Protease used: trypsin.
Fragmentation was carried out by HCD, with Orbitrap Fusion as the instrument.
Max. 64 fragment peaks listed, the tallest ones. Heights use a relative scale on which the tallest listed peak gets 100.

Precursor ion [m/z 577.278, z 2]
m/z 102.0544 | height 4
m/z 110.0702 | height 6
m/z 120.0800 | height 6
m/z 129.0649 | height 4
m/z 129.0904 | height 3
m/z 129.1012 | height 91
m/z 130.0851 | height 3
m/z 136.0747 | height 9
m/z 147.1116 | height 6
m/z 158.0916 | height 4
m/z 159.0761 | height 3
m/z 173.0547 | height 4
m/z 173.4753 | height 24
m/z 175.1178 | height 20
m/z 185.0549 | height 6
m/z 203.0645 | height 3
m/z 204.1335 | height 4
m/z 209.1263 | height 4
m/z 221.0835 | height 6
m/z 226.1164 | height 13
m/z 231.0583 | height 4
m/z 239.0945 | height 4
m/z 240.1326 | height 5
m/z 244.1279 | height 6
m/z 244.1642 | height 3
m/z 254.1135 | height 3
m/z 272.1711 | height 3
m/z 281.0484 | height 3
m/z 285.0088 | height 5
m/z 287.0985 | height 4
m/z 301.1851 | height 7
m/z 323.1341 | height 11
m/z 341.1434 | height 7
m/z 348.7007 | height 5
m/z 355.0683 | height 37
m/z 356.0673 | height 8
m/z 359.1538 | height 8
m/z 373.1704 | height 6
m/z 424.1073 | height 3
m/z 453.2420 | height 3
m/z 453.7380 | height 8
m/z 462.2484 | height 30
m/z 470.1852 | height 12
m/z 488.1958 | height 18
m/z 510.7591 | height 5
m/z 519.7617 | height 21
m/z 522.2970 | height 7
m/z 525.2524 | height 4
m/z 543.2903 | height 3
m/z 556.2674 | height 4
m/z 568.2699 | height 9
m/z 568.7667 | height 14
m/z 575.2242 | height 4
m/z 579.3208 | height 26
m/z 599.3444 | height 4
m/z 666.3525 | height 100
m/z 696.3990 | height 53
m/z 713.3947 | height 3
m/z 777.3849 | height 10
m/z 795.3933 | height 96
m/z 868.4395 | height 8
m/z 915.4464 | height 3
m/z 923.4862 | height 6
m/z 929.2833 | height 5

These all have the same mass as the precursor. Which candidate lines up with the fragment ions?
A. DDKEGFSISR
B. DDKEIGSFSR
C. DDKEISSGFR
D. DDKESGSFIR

Answer: D (DDKESGSFIR). Number of matched b and y ions: 9 for A, 10 for B, 9 for C and 12 for D.

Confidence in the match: almost certain
Identified fragments:
- 102.0544: E immonium
- 120.0800: F immonium
- 158.0916: y1-NH3
- 175.1178: y1
- 203.0645: a2
- 231.0583: b2
- 244.1279: int DK
- 341.1434: b3-H2O
- 359.1538: b3
- 373.1704: int DKE
- 453.2420: y8-H2O 2+
- 453.7380: y8-NH3 2+
- 462.2484: y8 2+
- 470.1852: b4-H2O
- 488.1958: b4
- 510.7591: y9-H2O 2+
- 519.7617: y9 2+
- 522.2970: y4
- 568.2699: prec-H2O 2+
- 575.2242: b5
- 579.3208: y5
- 666.3525: y6
- 777.3849: y7-H2O
- 795.3933: y7
- 923.4862: y8